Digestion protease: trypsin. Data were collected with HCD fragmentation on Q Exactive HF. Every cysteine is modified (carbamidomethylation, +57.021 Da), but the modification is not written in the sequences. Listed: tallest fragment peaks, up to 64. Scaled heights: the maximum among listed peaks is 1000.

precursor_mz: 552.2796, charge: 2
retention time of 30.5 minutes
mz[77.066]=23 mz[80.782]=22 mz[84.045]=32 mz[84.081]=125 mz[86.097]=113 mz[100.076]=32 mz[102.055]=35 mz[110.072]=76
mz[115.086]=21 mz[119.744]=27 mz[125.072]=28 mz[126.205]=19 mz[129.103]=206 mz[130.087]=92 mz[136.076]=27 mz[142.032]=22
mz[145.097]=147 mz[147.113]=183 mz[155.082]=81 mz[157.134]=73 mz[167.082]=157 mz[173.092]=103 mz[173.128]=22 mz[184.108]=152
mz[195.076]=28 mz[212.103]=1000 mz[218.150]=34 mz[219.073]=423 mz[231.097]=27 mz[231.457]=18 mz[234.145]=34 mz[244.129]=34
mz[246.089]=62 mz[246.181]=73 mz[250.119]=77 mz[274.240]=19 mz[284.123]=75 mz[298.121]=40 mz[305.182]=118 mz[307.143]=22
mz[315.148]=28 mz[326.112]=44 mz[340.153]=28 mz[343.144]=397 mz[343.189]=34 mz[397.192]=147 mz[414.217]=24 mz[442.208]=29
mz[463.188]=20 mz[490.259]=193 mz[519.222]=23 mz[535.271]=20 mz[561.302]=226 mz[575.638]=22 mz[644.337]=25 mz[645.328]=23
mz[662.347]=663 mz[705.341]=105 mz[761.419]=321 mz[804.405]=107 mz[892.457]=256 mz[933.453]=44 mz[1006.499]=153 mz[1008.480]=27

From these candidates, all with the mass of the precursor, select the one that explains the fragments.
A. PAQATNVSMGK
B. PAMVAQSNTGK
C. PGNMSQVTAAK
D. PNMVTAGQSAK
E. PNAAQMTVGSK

The answer is D. Match counts for b and y ions: 2 for A, 4 for B, 4 for C, 12 for D and 5 for E.

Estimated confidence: secure, 99%
Fragment assignments: 212.103 = b2, 662.347 = y7, 343.144 = b3, 761.419 = y8, 892.457 = y9, 561.302 = y6, 129.103 = y1-H2O, 490.259 = y5, 147.113 = y1, 1006.499 = y10, 184.108 = a2, 145.097 = TA-CO internal, 84.081 = immonium K-NH3, 305.182 = y3, 173.092 = TA internal, 130.087 = y1-NH3, 155.082 = TA-H2O internal, 246.089 = NM internal, 218.150 = y2, 84.045 = immonium Q-NH3, 442.208 = b4, 315.148 = a3, 195.076 = b2-NH3, 644.337 = y7-H2O, 414.217 = a4